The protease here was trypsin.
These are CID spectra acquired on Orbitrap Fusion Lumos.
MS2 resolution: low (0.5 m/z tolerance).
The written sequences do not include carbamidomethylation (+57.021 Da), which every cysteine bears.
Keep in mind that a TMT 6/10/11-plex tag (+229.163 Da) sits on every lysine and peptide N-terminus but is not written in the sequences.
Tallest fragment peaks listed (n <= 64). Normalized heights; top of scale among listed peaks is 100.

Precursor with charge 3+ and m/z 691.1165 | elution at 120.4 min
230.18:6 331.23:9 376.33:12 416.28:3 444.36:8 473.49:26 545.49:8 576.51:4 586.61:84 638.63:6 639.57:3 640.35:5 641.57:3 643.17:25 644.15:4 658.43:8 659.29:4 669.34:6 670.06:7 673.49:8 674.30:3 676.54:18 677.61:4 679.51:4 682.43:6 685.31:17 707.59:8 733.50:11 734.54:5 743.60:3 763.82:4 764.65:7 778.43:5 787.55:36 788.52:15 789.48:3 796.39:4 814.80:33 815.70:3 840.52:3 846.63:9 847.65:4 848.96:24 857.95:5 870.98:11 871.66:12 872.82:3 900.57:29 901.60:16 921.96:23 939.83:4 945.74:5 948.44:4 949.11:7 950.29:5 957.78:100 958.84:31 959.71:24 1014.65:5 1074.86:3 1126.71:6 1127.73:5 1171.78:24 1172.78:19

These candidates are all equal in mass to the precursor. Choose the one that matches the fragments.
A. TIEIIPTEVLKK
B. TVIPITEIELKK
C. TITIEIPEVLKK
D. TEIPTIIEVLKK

The answer is TITIEIPEVLKK, option C. For the b and y ions, the match counts are 12 for A, 8 for B, 21 for C and 11 for D.

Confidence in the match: high
Peak assignments: 586.61: y6^2, 787.55: b5, 814.80: y10^2, 900.57: b6, 473.49: y4^2, 643.17: y7^2, 848.96: b11^2, 1171.78: y6, 1172.78: y6 13C, 685.31: precursor-18^3, 901.60: b6 13C, 788.52: b5 13C, 376.33: y1, 870.98: y11^2, 733.50: y2, 846.63: y3, 331.23: b1, 658.43: b4, 707.59: y8^2, 545.49: b3, 444.36: b2, 670.06: b10^2, 1126.71: b8, 640.35: b4-18, 1127.73: b8 13C, 945.74: y4, 734.54: y2 13C, 659.29: b4 13C, 847.65: y3 13C, 416.28: a2, 1074.86: y5